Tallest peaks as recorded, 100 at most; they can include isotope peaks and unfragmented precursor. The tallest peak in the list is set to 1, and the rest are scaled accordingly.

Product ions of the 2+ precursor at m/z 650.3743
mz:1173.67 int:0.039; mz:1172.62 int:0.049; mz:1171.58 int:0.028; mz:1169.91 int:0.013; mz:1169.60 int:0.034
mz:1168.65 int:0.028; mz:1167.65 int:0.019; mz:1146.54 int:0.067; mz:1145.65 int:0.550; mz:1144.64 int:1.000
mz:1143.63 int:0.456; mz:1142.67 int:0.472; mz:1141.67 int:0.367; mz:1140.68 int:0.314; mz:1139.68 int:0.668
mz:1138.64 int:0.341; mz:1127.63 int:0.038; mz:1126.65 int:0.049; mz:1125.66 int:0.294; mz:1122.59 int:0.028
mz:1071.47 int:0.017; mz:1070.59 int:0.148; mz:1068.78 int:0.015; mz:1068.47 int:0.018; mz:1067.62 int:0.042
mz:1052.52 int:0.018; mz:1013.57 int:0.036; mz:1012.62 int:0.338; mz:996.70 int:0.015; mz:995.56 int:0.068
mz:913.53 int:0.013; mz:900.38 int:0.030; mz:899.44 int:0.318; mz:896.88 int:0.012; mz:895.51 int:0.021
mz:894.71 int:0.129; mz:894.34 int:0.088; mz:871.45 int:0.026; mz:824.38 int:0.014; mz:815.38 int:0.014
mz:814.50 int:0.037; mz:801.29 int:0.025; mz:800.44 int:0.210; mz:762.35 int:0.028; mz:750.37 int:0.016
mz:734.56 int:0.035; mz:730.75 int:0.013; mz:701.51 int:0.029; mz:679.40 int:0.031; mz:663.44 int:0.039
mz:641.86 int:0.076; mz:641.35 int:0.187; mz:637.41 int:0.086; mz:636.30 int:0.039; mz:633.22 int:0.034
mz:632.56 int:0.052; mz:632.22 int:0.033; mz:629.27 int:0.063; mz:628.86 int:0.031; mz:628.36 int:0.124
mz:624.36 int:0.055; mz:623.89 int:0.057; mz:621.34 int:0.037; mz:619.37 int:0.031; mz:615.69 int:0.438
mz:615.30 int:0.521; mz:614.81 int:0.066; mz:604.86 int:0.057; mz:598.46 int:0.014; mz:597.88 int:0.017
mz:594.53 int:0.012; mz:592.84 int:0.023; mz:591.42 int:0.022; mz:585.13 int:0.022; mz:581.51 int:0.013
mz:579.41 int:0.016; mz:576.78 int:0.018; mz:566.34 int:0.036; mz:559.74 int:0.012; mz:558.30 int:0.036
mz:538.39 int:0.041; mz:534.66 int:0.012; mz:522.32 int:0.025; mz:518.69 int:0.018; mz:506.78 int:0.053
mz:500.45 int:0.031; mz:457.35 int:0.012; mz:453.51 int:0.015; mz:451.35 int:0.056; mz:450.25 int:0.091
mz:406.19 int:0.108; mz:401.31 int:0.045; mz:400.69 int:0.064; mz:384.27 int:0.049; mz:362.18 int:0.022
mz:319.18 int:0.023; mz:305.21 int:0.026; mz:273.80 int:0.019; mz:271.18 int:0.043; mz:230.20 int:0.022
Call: (tmtpro)-TC(cam)AYVILR (99%)
PTMs: a TMTpro tag on the N-terminus and carbamidomethylation on C2 | Elemental formula: C52[13C]7H99N13[15N]2O15S | Theoretical neutral mass: 1298.7341 Da | Mass error: -0.1 ppm | Intensity explained: 22% | Bond coverage: 7 of 7 | Organism: Streptomyces formicae | Observed mass: 1298.734 Da
Assignments: 271.18: y2-NH3 | 384.27: y3-NH3 | 401.31: y3 | 406.19: b1 | 500.45: y4 | 538.39: a2 | 566.34: b2 | 619.37: b3-H2O | 637.41: b3 | 641.35: parent-H2O++ | 663.44: y5 | 734.56: y6 | 800.44: b4 | 801.29: b4 isotope | 894.71: y7 | 899.44: b5 | 900.38: b5 isotope | 1012.62: b6 | 1013.57: b6 isotope | 1125.66: b7 | 1126.65: b7 isotope

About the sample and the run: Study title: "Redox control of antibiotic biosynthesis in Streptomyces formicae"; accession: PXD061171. Source species: Streptomyces formicae. The sample: material: whole-cell biomass; medium: SFM agar; time: 5 days growth. Protease: trypsin. The instrument in this experiment was Orbitrap Eclipse; ions were fragmented by CID. Fragment masses are of low resolution, good to about 0.5 m/z.